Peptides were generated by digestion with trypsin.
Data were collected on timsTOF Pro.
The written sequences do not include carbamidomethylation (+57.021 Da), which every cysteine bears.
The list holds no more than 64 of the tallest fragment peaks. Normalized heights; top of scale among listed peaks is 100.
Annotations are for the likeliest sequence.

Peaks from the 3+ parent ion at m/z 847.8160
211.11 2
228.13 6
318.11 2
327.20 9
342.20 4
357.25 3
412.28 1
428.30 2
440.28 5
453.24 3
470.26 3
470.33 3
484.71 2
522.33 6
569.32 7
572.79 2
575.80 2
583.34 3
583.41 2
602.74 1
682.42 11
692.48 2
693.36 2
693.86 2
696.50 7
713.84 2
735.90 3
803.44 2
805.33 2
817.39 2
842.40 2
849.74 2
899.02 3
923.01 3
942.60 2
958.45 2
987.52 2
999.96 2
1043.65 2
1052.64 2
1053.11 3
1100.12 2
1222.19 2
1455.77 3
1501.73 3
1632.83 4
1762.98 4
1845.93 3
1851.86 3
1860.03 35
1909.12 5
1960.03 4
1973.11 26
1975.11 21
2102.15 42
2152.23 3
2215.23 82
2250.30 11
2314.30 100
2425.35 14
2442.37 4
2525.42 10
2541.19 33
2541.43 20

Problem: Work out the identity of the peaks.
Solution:
mz,ion
357.25,y(3) +PLK
470.33,y(4) +L
583.41,y(5) +I
696.50,y(6) +L
942.60,y(8) +M(ox)V
1043.65,y(9) +T
522.33,y(9)^2+
1762.98,y(15)
1860.03,y(16) +P
1973.11,y(17) +L
2102.15,y(18) +E
2215.23,y(19) +L
2314.30,y(20) +V
2442.37,y(21) +Q
228.13,b(2) +VQ
327.20,b(3) +V
440.28,b(4) +L
569.32,b(5) +E
682.42,b(6) +L
693.36,b(12)^2+
1845.93,b(16)
1909.12,y(17)-CH4SO
2250.30,y(20)-CH4SO
2425.35,y(21)-NH3
211.11,b(2)-NH3
2541.43,prec
342.20,int VLE
470.26,int QVLE
693.86,b(12)^2+ iso1

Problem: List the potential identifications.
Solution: VQVLELPYRGDDITM(ox)VLILPLK 99%